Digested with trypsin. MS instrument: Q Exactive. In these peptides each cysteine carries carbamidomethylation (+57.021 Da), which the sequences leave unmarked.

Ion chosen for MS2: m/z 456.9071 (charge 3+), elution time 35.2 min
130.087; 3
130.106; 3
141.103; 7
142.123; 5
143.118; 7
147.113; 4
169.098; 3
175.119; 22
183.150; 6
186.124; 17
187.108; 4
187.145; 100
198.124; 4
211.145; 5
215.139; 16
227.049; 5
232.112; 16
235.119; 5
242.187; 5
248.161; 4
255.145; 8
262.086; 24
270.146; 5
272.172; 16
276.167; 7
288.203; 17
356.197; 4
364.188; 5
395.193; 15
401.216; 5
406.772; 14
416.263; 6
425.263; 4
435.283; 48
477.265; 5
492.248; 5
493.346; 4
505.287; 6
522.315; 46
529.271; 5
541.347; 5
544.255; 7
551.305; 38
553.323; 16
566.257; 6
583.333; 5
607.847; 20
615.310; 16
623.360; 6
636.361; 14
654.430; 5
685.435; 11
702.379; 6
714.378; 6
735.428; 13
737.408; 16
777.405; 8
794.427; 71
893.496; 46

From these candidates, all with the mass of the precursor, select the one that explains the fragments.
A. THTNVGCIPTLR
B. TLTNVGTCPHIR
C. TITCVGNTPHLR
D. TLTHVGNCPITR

C, namely TITCVGNTPHLR.

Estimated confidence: very strong
Annotation: 175.119 = y1, 187.145 = a2, 215.139 = b2, 235.119 = int PH, 262.086 = int TC, 288.203 = y2, 425.263 = y3, 505.287 = y4-NH3, 522.315 = y4, 623.360 = y5, 737.408 = y6, 777.405 = y7-NH3, 794.427 = y7, 893.496 = y8